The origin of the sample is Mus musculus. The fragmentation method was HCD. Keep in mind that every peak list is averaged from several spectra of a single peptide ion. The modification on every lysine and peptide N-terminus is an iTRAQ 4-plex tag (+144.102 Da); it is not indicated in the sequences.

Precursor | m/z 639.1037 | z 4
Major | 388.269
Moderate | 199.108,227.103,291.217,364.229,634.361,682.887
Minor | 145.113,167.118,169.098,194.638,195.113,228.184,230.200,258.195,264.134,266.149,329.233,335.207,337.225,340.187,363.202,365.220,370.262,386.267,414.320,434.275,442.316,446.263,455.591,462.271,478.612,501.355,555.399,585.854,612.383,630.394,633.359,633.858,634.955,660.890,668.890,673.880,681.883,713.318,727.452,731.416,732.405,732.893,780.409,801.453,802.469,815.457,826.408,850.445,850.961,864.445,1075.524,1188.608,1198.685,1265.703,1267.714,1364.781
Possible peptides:
* IAIITQREES[+79.9663]PPPAVPEIPK (0.98)
Modified residues: phosphorylation on S10
Elemental formula: C107[13C]6H190N27[15N]2O35P
Calculated monoisotopic mass: 2552.3859 Da
Intensity explained: 86%
Cleavages seen: 12 of 19
Protein's organism: Mus musculus
Order not fixed by the main ion series: T5-E9, S10-P12, P13-A14
Ions assigned: intact tag at 145.113, internal PP-CO at 167.118, internal PA at 169.098, y_2^2 at 194.638, internal PP at 195.113, internal PE-CO at 199.108, internal PE at 227.103, a_1 at 230.200, b_1 at 258.195, internal PPA at 266.149, y_1 at 291.217, b_2 at 329.233, internal PEI at 340.187, internal PPPA at 363.202, y_5^2 at 364.229, internal PPAV at 365.220, y_2-H2O at 370.262, y_2 at 388.269, a_3 at 414.320, b_3 at 442.316, internal PPPAV at 462.271, y_3 at 501.355, b_4 at 555.399, y_10-H2O^2 at 585.854, y_4-H2O at 612.383, y_4 at 630.394, b_10-H3PO4^2 at 634.361, b_11-H3PO4^2 at 682.887, y_5 at 727.452, b_12-H3PO4^2 at 731.416, b_12^2 at 780.409, b_14-H3PO4^2 at 815.457, b_14^2 at 864.445, b_9 at 1198.685, b_10-H3PO4 at 1267.714, b_11-H3PO4 at 1364.781